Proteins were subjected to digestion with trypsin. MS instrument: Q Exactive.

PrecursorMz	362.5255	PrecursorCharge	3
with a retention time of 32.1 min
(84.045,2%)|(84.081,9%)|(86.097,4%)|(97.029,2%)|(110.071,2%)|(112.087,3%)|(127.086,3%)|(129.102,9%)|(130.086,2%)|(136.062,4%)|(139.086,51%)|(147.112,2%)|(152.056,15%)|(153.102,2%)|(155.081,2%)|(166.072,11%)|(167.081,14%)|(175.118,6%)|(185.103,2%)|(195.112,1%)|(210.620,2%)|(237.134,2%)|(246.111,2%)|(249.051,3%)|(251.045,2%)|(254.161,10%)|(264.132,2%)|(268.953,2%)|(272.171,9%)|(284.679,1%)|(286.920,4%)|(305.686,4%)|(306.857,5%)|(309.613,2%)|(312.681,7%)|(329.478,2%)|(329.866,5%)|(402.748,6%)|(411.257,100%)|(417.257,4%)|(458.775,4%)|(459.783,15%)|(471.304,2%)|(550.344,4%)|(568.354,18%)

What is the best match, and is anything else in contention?
* S(+79.97)PPRPAKPR, probability 0.99

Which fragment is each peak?
y(7)++: 411.257
y(5): 568.354
y(8)++: 459.783
b(2)-H3PO4: 167.081
y(2)-H2O: 254.161
K-NH3 immonium: 84.081
y(2): 272.171
y(1): 175.118
y(7)-NH3++: 402.748
y(8)+++: 306.857
precursor-H3PO4+++: 329.866
int(PRPAK): 550.344
R-NH3 immonium: 112.087
b(4)-H3PO4++: 210.620
b(3)-H3PO4: 264.132
y(4): 471.304
int(PP): 195.112
y(5)++: 284.679